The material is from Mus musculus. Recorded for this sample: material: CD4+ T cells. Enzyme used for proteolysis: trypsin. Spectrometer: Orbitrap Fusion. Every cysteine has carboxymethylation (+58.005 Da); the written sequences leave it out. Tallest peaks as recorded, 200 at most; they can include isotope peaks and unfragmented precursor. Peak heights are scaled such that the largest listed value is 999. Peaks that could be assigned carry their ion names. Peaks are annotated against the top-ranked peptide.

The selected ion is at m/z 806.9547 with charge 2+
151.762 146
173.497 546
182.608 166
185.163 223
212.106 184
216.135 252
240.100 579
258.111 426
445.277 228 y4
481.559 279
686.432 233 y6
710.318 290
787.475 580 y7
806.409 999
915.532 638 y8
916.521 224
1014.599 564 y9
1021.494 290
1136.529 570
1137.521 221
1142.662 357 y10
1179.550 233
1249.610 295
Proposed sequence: LAGTQQVQTQIQVAK (0.90)
Formula: C69H121N21O23; Calculated mass: 1611.8944 Da; Mass error: +0.3 ppm; Matched intensity: 31%; Bond coverage: 6 of 14; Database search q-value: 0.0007; Source protein: E1A-binding protein p400 (Ep400, Q8CHI8); Species: Mus musculus